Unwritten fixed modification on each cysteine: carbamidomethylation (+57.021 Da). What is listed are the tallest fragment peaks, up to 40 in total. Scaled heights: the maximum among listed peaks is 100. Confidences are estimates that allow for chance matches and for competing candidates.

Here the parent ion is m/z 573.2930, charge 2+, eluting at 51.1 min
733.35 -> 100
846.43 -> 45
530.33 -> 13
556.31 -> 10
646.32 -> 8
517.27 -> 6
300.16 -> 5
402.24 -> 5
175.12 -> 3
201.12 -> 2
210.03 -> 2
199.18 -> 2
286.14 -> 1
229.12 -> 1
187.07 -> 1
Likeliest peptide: ADLISEDVQR [99%]
Error: -0.8 ppm; Matched intensity: 87%; Backbone bonds with an ion: 7 of 9; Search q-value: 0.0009; Protein match: Rho guanine nucleotide exchange factor 1 (ARHGEF1, Q92888); Position in protein: 127-136; Organism: Homo sapiens
Fragment matches:
733.35 -> 100 <y6>
846.43 -> 45 <y7>
530.33 -> 13 <?>
556.31 -> 10 <?>
646.32 -> 8 <y5>
517.27 -> 6 <y4>
300.16 -> 5 <b3>
402.24 -> 5 <y3>
175.12 -> 3 <y1>
201.12 -> 2 <int. IS>
210.03 -> 2 <?>
199.18 -> 2 <?>
286.14 -> 1 <?>
229.12 -> 1 <int. DL>
187.07 -> 1 <b2>

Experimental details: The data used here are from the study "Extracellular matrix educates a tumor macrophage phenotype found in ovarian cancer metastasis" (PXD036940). The sample was taken from Homo sapiens. The sample: clinical group: ovarian cancer metastasis; extract: ECM enrichment, urea solubilization, trypsin digest. Proteolysis was carried out with trypsin. The instrument was Q Exactive.